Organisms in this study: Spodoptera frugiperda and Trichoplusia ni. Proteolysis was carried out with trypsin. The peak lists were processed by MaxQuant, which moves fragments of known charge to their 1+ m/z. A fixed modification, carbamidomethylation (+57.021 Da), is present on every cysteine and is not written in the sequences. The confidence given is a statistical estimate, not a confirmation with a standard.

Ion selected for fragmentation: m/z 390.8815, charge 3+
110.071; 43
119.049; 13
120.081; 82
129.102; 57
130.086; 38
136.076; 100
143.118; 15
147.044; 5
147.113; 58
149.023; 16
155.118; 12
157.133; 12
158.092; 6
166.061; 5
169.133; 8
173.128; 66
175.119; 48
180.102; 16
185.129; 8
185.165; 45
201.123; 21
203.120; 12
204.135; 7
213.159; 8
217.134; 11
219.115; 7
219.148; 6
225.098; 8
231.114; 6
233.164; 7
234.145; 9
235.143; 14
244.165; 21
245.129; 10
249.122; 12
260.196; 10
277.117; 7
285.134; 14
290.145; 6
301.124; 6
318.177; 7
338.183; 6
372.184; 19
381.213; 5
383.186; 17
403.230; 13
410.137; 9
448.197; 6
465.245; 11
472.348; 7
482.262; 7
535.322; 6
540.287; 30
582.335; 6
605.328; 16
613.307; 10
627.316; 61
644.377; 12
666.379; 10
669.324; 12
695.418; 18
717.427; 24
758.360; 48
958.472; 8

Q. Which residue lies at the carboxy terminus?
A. Arginine (R)

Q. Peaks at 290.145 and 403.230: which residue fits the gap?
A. The gap amounts to 113.085; the matching residue is leucine or isoleucine (L/I) at residue mass 113.084.

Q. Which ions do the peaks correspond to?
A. 175.119 y_1 +R; 290.145 y_2 +D; 403.230 y_3 +I; 540.287 y_4 +H; 627.316 y_5 +S; 758.360 y_6 +M; 958.472 y_8 +SL; 213.159 b_2 +LV; 158.092 y_1-17; 185.165 a_2; 338.183 int(SHI); 110.071 immonium H

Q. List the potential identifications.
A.
- LVSLMSHIDR, probability 99%

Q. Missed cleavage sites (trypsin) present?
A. None present.

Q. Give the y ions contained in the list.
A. y1, y2, y3, y4, y5, y6 and y8.